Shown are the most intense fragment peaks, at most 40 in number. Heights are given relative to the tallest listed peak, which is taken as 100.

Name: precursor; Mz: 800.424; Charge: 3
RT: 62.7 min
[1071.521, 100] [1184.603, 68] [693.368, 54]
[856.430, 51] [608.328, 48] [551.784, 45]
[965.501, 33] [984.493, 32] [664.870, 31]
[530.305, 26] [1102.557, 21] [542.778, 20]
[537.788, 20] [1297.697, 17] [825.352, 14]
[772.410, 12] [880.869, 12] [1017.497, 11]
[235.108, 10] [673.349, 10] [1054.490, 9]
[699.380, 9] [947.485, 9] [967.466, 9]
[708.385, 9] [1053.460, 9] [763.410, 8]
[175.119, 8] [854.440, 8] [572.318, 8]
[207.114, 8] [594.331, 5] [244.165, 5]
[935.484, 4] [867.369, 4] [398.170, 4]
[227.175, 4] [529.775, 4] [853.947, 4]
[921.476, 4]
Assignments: 1071.521 (y10) | 1184.603 (y11) | 693.368 (y7) | 856.430 (y8) | 608.328 (b11(2+)) | 551.784 (b10(2+)) | 965.501 (b9) | 984.493 (y9) | 664.870 (b12(2+)) | 530.305 (y6) | 1102.557 (b10) | 542.778 (b10-H2O(2+)) | 1297.697 (y12) | 772.410 (b14(2+)) | 1054.490 (y10-NH3) | 699.380 (b13-H2O(2+)) | 947.485 (b9-H2O) | 967.466 (y9-NH3) | 708.385 (b13(2+)) | 763.410 (b14-H2O(2+)) | 175.119 (y1) | 935.484 (b16(2+)) | 227.175 (LL internal) | 853.947 (b15(2+))
Candidate: TPEPRPSLSHLLSQYYGAGVAR
Confidence: 90%
Theoretical neutral mass: 2398.2393 Da | Backbone bonds with an ion: 9 of 21 | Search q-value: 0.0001 | Protein's organism: Homo sapiens | Order not shown by the fragments: T1-S9, G17-A21

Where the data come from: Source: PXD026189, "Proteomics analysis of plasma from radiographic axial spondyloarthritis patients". The analysed material came from Homo sapiens. Conditions of this sample: material: depleted plasma; treatment: adalimumab; clinical group: axial spondyloarthritis, non-responder. The digestion used trypsin. For these measurements the instrument was Q Exactive HF.